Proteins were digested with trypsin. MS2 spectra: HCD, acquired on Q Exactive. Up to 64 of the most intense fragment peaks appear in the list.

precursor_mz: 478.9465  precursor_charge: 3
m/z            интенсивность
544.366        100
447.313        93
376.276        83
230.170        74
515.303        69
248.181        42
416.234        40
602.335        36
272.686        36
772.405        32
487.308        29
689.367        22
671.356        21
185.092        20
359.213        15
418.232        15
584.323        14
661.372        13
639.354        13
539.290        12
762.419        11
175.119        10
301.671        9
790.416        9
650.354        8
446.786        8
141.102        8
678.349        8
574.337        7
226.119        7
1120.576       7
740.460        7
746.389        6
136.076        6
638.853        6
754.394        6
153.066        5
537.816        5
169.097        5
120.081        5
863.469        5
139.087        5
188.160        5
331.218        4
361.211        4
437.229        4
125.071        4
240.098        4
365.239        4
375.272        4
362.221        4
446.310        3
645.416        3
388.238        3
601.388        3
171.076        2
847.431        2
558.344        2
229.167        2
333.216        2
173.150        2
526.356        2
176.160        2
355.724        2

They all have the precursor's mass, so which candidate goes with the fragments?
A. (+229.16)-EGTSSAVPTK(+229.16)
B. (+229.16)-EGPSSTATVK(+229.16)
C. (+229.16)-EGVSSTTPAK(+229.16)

Best fit: C

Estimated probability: 0.99
Fragment annotation: 376.28 is y1; 447.31 is y2; 544.37 is y3; 272.69 is y3 2+; 645.42 is y4; 359.21 is b1; 416.23 is b2; 515.30 is b3; 602.34 is b4; 689.37 is b5; 790.42 is b6; 526.36 is y3-H2O; 584.32 is b4-H2O; 671.36 is b5-H2O; 772.41 is b6-H2O; 331.22 is a1; 388.24 is a2; 487.31 is a3; 574.34 is a4; 661.37 is a5; 762.42 is a6; 141.10 is int(PA-CO); 169.10 is int(PA); 230.17 is intact tag